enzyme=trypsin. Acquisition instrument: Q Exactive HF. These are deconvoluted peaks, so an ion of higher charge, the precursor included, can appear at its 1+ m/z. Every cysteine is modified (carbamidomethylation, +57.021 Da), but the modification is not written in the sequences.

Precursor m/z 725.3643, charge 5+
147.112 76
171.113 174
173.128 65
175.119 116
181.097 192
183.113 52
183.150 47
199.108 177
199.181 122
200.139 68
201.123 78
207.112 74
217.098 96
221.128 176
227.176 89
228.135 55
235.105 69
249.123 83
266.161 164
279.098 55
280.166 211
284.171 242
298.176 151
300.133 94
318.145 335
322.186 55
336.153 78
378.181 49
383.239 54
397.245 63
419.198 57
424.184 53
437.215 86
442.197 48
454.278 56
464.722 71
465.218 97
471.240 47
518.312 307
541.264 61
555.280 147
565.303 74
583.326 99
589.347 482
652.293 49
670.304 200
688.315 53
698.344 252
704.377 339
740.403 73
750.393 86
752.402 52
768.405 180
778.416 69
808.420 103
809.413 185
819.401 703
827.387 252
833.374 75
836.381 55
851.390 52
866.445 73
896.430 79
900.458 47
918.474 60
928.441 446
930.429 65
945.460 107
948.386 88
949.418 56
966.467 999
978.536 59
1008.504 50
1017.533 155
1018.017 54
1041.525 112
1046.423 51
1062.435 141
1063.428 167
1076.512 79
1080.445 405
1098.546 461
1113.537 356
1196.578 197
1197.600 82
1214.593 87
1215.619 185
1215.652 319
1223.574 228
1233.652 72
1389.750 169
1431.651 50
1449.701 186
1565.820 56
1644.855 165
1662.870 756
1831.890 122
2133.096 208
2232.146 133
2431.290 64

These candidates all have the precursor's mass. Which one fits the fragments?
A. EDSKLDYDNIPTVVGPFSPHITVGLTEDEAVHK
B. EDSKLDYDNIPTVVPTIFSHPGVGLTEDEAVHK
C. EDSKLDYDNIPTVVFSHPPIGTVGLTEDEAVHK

The answer is C. Matching b and y ions: 21 for A, 22 for B and 24 for C.

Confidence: 0.99
Fragment assignments: y16 at 1662.870, y10 at 1098.546, y8 at 928.441, b9 at 1080.445, y23^2+ at 1215.652, y6 at 698.344, y7 at 827.387, y2 at 284.171, internal PTV-H2O at 280.166, y20 at 2133.096, b6-H2O at 670.304, b22^3+ at 809.413, b9-NH3 at 1063.428, y16-H2O at 1644.855, y2-H2O at 266.161, y19^2+ at 1017.533, internal PTV at 298.176, b5-H2O at 555.280, b9-H2O at 1062.435, y21 at 2232.146, y9 at 1041.525, y5 at 583.326, b8-H2O at 948.386, internal EAVH at 437.215, y11 at 1197.600, b6-NH3^2+ at 336.153, y1 at 147.112, b7-H2O at 833.374, y5-H2O at 565.303, y8^2+ at 464.722, y22^3+ at 778.416, internal PTVV at 397.245, y10-NH3^2+ at 541.264, y4 at 454.278, y15 at 1565.820, y3 at 383.239, b6 at 688.315, b7 at 851.390, y19-H2O^2+ at 1008.504, b4-H2O at 442.197, y17^2+ at 900.458